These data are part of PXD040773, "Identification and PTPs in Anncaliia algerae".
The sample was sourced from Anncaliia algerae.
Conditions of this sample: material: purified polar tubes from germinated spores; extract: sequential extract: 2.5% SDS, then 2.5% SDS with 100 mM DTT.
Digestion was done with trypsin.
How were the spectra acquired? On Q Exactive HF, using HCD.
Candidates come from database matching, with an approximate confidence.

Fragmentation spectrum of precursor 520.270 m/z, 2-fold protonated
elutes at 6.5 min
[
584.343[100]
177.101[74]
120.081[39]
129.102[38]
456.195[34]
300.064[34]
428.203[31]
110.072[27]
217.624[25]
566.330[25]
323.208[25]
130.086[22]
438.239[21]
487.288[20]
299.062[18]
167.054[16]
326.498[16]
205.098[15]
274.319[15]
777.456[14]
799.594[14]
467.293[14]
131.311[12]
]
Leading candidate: GFGGHPPKDK, probability 90%
Formula: C47H70N14O13
Calculated mass: 1038.5247 Da
Backbone bonds with an ion: 3 of 9
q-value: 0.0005
Protein's organism: Anncaliia algerae
Observed mass: 1038.525 Da
Stretches of unproven order: G1-F2, G3-H5, P7-K10
Assigned peaks:
487.288  y4
584.343  y5
205.098  b2
456.195  b5
129.102  y1-H2O
130.086  y1-NH3
566.330  y5-H2O
177.101  a2
428.203  a5
323.208  internal-PPK
110.072  immonium H
120.081  immonium F